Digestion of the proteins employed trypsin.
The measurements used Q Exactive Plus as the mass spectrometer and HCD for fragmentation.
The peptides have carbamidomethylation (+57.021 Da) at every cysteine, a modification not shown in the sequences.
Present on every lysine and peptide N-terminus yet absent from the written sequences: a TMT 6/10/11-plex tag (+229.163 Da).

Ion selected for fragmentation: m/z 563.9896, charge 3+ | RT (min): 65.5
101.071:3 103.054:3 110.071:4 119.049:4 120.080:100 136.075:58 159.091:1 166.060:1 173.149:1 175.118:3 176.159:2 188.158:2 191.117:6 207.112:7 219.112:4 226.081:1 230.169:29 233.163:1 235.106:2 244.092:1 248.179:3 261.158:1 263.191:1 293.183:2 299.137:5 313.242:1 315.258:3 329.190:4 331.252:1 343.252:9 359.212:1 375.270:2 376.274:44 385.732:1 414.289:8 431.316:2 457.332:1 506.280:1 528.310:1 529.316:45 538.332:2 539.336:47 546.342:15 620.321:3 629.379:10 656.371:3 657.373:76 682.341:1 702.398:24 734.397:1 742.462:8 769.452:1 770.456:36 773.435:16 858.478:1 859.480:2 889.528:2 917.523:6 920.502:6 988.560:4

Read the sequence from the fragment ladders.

The precursor at m/z 563.9896 with charge 3+ has a neutral mass of 1688.947 Da.

In the y series, reading runs from the C-terminus and begins at water plus a proton (19.018):
y1 376.274: +357.256 = K(+229.16)
y2 539.336: +163.062 = Y
y3 702.398: +163.062 = Y
y4 773.435: +71.037 = A
y5 920.502: +147.067 = F
Difference between MH+ and the last y ion: 769.45 = an unresolved gap

From the N-terminus, the b series, with one proton (1.007) as its origin:
b1 343.252: +342.245 = L/I with the terminal +229.16
b2 414.289: +71.037 = A
b3 529.316: +115.027 = D
b4 657.373: +128.057 = Q
b5 770.456: +113.083 = L/I
b6 917.523: +147.067 = F
b7 988.560: +71.037 = A
Taking water and the last b ion from MH+ leaves 683.38 = an unresolved gap

Record: peptide LADQIFAYYK, matched; mass 1688.954 Da, calculated. The mass differences alone cannot distinguish L from I.

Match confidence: 0.99
Fragment ions: imm. F = 120.080 | b4 = 657.373 | imm. Y = 136.075 | y2 = 539.336 | b3 = 529.316 | y1 = 376.274 | b5 = 770.456 | intact tag = 230.169 | y3 = 702.398 | y4 = 773.435 | a4 = 629.379 | b1 = 343.252 | a5 = 742.462 | b2 = 414.289 | internal-AY-CO = 207.112 | internal-FA-CO = 191.117 | y5 = 920.502 | b6 = 917.523 | b7 = 988.560 | internal-FA = 219.112 | imm. Q = 101.071 | a1 = 315.258 | internal-AY = 235.106 | a6 = 889.528 | internal-IF-CO = 233.163 | internal-IF = 261.158 | internal-DQ = 244.092